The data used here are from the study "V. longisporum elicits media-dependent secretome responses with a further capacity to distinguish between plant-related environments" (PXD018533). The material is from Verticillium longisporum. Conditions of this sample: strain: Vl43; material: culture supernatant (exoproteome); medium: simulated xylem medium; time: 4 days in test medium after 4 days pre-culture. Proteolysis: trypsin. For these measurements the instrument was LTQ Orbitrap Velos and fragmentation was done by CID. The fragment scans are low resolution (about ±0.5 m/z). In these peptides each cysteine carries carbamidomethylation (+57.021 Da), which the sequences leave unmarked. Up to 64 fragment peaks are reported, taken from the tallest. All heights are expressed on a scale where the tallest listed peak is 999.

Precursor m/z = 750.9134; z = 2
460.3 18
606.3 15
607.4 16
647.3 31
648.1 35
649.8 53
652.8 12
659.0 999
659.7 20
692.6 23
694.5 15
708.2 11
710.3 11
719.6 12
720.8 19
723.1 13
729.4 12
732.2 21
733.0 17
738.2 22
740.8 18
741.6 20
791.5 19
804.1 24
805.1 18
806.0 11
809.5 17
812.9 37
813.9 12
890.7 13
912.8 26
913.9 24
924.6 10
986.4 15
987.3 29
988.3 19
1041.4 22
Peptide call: LAPGGSQVVTMALTR - 90%
Modified residues: none | Formula: C64H113N19O20S | Monoisotopic mass: 1499.8130 Da | Error: -0.5 ppm | Explained intensity: 63% | Measured neutral mass: 1499.812 Da
Peak assignments: 649.8 (y13-H2O(2+)) | 659.0 (y13(2+)) | 1041.4 (b11)